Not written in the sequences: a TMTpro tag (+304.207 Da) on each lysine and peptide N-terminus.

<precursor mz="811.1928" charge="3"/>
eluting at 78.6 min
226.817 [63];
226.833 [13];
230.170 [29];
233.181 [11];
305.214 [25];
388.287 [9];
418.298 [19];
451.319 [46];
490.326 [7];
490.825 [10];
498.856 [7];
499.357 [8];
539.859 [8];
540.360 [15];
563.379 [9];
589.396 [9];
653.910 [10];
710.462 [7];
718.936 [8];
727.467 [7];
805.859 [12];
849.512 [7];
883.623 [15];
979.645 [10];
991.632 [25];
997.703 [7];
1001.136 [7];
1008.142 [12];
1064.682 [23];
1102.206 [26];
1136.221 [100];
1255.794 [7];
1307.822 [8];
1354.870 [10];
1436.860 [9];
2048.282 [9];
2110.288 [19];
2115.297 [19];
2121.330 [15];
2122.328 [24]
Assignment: LKEVVEELKK
ID confidence: very strong, 99%
PTMs: only the fixed ones
Chemical formula: C87[13C]28H199N17[15N]8O29
Calculated mass: 2430.5568 Da
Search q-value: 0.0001
Protein's organism: Bdellovibrio bacteriovorus
Neutral mass: 2430.557 Da
Peak assignments: 451.319: y1+, 883.623: y2+, 498.856: y3++, 563.379: y4++, 418.298: b1+, 979.645: b3+, 490.326: b3++, 539.859: b4++, 589.396: b5++, 653.910: b6++, 305.214: intact tag, 499.357: y3++ iso1

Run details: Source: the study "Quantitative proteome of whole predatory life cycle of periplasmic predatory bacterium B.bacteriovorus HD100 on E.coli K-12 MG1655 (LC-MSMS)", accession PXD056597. The sample was obtained from Bdellovibrio bacteriovorus HD100. Experimental condition: strain: HD100 and K-12 MG1655; material: cell pellet; genotype: wild type; medium: Ca/HEPES buffer. Digested with trypsin. Instrument | Orbitrap Fusion Lumos.